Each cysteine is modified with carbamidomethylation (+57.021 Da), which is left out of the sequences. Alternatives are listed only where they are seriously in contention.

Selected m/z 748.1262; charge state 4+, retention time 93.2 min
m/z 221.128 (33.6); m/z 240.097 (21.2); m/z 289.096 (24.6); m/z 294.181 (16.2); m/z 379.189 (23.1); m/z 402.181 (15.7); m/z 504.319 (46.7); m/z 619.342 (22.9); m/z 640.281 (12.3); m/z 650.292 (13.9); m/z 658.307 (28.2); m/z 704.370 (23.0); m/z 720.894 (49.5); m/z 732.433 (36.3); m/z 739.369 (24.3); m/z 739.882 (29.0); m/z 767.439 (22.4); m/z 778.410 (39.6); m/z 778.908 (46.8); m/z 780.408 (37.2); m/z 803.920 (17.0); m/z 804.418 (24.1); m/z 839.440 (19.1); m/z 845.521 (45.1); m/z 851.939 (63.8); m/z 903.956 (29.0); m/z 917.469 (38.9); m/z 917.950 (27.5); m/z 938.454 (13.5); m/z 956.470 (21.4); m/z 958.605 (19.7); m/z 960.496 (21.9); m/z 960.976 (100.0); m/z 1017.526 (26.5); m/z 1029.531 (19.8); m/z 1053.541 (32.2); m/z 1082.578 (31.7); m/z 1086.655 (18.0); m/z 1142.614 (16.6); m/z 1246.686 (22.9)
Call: EQSIEAVQAISMFN[+0.9840]GQLLFDRPMHVK [0.90]
Modifications: deamidation on N14
Chemical formula: C132H209N35O40S2
Mass error: -2.7 ppm
Cleavages seen: 10 of 25
Protein match: Heterogeneous nuclear ribonucleoprotein M (HNRNPM, P52272)
Location: 252-277
Observed mass: 2988.476 Da
Explained peaks: 240.097: b2-H2O; 619.342: y10-H2O^2; 658.307: b6; 720.894: y12^2; 739.369: b7-H2O; 767.439: y6; 778.410: y13^2; 778.908: y13^2+i; 851.939: y14^2; 917.469: y15^2; 938.454: b9-H2O; 956.470: b9; 960.976: y16^2; 1017.526: y17^2; 1029.531: y8; 1142.614: y9

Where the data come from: Sampled organism(s): Homo sapiens. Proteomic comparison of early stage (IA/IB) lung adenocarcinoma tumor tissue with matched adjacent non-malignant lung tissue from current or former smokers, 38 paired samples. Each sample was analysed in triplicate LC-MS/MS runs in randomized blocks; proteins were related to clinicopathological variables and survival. Sample conditions: material: lung tissue; clinical group: lung adenocarcinoma tumor; method: nanoLC-MS/MS, Q Exactive Plus, data-dependent, label-free. Fragmentation type: HCD.